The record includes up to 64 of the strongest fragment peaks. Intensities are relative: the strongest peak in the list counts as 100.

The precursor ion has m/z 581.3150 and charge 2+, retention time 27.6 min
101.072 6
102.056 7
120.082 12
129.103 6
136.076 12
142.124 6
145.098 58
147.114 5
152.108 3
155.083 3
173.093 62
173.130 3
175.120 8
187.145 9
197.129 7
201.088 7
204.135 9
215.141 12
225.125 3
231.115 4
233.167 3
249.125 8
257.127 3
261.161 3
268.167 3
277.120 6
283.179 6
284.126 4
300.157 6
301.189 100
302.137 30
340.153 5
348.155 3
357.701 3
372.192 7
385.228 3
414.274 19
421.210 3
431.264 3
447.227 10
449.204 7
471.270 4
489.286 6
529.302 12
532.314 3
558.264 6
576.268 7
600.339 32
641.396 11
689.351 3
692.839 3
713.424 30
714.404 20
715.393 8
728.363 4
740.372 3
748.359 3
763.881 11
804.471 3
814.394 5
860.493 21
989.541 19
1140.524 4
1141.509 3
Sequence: TAEFLADIPGK
Estimated probability: 99%
Lower-ranked matches: nothing close
Modifications: none; Mass error: +6.6 ppm; Intensity explained: 71%; Backbone bonds with an ion: 9 of 10; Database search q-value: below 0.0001; Source protein: Asparaginase (C3Y92_17475, A0A4P6HQ78); Position in protein: 88-98
Fragment matches:
102.056,immonium E
120.082,immonium F
129.103,y1-H2O
145.098,a2
147.114,y1
155.083,b2-H2O
173.093,b2
201.088,int(AE)
204.135,y2
233.167,int(FL-CO)
249.125,int(EF-CO)
261.161,int(FL)
268.167,int(IPG)
277.120,int(EF)
283.179,y3-H2O
284.126,b3-H2O
300.157,int(LAD)
301.189,y3
302.137,b3
348.155,int(AEF)
414.274,y4
421.210,a4
447.227,int(FLAD)
449.204,b4
529.302,y5
600.339,y6
713.424,y7
748.359,b7
860.493,y8
989.541,y9

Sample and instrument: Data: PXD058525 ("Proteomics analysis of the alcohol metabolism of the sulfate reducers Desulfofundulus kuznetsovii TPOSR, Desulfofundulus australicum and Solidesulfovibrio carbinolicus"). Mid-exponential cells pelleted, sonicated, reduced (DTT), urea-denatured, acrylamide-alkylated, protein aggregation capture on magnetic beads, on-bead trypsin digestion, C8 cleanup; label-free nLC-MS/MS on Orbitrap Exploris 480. Sample details: material: cells; genotype: wild type; treatment: electron donor: ethanol; dose: 20 mM; medium: sulfate basal medium with cobalt and vitamin B12; time: mid-exponential phase. The peptides result from digestion with trypsin. Spectra were acquired by HCD fragmentation; the instrument was Orbitrap Exploris 480.